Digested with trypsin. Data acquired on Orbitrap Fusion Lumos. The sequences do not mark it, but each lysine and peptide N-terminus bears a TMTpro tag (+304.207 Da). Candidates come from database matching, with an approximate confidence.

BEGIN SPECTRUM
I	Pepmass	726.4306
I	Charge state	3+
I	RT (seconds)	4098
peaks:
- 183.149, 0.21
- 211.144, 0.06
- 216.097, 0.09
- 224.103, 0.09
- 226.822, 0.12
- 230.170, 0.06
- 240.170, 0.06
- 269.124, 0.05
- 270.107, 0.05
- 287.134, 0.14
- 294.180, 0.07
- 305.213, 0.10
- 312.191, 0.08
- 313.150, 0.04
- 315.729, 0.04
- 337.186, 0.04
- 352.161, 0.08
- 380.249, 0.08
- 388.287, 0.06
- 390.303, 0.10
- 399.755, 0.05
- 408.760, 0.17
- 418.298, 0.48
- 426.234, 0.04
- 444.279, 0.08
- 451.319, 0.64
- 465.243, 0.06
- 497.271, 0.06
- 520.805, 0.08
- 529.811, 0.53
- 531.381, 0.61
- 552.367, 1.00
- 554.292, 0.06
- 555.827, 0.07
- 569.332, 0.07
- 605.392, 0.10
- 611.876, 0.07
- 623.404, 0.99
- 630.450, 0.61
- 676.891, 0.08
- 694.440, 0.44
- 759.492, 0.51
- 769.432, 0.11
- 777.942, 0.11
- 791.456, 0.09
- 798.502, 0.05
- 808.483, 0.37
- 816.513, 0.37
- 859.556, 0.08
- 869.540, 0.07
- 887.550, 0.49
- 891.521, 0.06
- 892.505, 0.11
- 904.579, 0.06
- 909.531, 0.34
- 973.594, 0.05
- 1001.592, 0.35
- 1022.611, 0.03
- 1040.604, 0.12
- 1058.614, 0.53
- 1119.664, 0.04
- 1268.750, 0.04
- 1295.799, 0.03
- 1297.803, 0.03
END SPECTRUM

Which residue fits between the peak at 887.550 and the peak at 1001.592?
Spacing 114.042 -> asparagine (N), residue mass 114.043.

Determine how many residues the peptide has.
Length: 16 residues.

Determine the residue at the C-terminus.
K (lysine).

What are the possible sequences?
IIVEGANGPITNAATK
P(correct): 99%

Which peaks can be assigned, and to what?
552.37 -> y2; 623.40 -> y3; 451.32 -> y1; 630.45 -> b3; 531.38 -> b2; 1058.61 -> b8; 759.49 -> b4; 887.55 -> b6; 418.30 -> b1; 694.44 -> y4; 816.51 -> b5; 808.48 -> y5; 1001.59 -> b7; 909.53 -> y6; 183.15 -> internal-PI-28; 287.13 -> internal-TNA; 1040.60 -> b8-18; 892.51 -> y6-17; 305.21 -> cleaved tag; 605.39 -> y3-18; 390.30 -> a1; 791.46 -> y5-17; 216.10 -> internal-TN; 312.19 -> internal-PIT; 859.56 -> a6; 869.54 -> b6-18; 294.18 -> internal-PIT-18; 497.27 -> internal-PITNA; 211.14 -> internal-PI; 891.52 -> y6-18; 269.12 -> internal-NGP; 973.59 -> a7; 798.50 -> b5-18; 1119.66 -> y8; 426.23 -> internal-PITN; 1268.75 -> b10; 1022.61 -> y7

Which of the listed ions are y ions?
y1, y2, y3, y4, y5, y6, y7 and y8.

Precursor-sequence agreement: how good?
theoretical_mz=726.4310; error=-0.6 ppm.

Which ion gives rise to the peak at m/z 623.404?
The identity of the m/z 623.404 peak is y3: the last 3 residues (ATK), charge 1+.

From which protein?
Glutamate dehydrogenase (Bd0717, Q6MPX2), residues 318 to 333.